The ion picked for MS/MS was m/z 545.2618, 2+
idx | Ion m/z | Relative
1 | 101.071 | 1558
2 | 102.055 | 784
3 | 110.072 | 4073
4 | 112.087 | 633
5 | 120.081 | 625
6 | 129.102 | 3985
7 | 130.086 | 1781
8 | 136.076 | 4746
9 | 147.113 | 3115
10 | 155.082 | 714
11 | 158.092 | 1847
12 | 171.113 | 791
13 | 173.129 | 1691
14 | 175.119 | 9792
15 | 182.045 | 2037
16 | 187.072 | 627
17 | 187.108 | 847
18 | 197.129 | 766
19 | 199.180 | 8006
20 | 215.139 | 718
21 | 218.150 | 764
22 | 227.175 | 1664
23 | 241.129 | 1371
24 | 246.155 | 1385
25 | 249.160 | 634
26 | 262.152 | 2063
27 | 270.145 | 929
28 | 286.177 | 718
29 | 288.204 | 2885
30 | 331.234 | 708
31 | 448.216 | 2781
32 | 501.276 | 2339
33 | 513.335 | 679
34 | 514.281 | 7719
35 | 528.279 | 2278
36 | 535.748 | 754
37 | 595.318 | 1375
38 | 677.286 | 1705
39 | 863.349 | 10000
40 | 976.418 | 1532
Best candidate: LLGENDGESR
Probability: 99%
Mods: none
Error: -0.7 ppm
Cleavages seen: 5 of 9
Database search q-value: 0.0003
Residues whose order the peaks leave open: G3-E4, N5-D6, G7-E8
Peak identities:
175.119 y1
262.152 y2
448.216 y4
677.286 y6
863.349 y8
227.175 b2
158.092 y1-NH3
199.180 a2
171.113 int LG
187.072 int GE
102.055 immonium E
112.087 immonium R-NH3

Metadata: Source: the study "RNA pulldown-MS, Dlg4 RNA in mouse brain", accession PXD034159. Sampled organism(s): Mus musculus. Sample conditions: material: brain lysate; extract: RNA pulldown eluate (biotin elution). The proteins underwent trypsin digestion. Note that the instrument was Q Exactive HF.